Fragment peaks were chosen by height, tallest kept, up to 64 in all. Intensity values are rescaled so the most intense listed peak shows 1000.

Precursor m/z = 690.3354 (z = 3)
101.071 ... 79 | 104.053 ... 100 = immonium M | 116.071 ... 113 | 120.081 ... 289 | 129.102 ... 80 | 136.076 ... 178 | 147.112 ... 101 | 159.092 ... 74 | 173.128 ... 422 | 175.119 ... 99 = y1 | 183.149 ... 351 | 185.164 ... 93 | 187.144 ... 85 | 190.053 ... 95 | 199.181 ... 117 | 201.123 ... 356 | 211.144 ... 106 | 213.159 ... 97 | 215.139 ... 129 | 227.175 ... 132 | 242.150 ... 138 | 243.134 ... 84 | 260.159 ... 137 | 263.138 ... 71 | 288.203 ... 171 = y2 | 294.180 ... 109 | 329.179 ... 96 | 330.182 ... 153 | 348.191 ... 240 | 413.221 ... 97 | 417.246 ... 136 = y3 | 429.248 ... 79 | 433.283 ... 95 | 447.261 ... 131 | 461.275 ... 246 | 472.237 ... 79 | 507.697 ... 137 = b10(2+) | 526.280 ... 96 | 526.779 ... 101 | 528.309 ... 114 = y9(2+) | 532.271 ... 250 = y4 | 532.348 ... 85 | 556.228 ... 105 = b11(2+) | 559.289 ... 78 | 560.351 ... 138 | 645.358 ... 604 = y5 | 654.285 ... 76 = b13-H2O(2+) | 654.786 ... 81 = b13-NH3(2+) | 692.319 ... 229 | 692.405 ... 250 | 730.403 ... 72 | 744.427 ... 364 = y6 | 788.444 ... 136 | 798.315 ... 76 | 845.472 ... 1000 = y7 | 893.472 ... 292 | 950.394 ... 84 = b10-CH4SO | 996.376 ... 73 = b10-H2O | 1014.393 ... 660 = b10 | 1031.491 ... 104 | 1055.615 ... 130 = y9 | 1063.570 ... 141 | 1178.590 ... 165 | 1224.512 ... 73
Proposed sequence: TDGLHNM[+15.9949]GGDPITVIDEIR
Estimated confidence: high, 85%
Could also be: TDGLH[+15.9949]NMGGDPITVIDEIR - very low, 10%
Modifications: oxidation on M7
Precursor mass error: -2.5 ppm
Bond coverage: 9 of 18
Taxon: Homo sapiens
Precursor neutral mass: 2067.984 Da
Cleavage: one end was not made by the enzyme
Residues the ladder does not order: T1-D10

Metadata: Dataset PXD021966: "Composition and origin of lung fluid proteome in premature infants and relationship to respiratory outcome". Sample source (organism): Homo sapiens. Sample conditions: material: tracheal aspirate; clinical group: intubated premature infant with lung injury. Enzyme used for proteolysis: trypsin. Measured on Q Exactive (HCD).